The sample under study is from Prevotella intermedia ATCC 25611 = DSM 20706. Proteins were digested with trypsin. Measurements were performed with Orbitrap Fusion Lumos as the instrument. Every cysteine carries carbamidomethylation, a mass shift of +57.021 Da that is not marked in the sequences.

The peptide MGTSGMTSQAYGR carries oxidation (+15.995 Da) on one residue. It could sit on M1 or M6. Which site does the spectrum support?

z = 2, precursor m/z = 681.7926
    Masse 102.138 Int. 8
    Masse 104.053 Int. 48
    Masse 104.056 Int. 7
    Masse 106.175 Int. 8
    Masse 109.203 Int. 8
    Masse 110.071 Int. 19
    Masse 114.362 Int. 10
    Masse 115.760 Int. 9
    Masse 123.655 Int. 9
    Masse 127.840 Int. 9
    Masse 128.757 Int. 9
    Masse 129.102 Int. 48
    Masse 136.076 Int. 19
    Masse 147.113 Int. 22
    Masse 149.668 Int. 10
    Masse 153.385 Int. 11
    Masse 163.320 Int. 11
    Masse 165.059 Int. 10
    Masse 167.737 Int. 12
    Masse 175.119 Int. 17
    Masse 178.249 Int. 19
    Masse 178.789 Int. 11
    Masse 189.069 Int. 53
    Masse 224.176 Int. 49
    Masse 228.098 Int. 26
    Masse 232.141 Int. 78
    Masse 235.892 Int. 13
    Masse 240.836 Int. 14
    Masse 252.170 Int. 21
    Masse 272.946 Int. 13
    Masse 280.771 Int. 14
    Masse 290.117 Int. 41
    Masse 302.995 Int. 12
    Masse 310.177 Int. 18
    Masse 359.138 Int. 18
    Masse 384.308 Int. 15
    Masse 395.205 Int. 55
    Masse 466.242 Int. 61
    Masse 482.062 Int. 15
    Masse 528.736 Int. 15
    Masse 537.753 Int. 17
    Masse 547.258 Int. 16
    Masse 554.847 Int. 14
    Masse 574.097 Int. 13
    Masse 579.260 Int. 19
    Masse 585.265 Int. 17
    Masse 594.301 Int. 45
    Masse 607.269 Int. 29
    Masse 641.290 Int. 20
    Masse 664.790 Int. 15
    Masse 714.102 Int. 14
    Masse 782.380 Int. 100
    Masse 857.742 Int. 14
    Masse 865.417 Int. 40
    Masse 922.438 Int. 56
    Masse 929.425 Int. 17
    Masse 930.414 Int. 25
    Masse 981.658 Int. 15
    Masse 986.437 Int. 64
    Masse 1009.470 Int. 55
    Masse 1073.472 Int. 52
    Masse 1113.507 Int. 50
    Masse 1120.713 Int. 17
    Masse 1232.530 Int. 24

Answer: M6 (MGTSGM[Oxidation]TSQAYGR). The ions b_2 at 189.069, y_9 at 986.437 and y_10 at 1073.472 fit M6 and not M1.

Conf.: high
Peak identities:
m/z 175.119: y_1
m/z 232.141: y_2
m/z 395.205: y_3
m/z 466.242: y_4
m/z 594.301: y_5
m/z 782.380: y_7
m/z 929.425: y_8
m/z 986.437: y_9
m/z 1073.472: y_10
m/z 189.069: b_2
m/z 290.117: b_3
m/z 865.417: y_8-CH4SO
m/z 922.438: y_9-CH4SO
m/z 1009.470: y_10-CH4SO
m/z 607.269: y_12-H2O²⁺
m/z 359.138: b_4-H2O
m/z 104.053: M immonium
m/z 136.076: Y immonium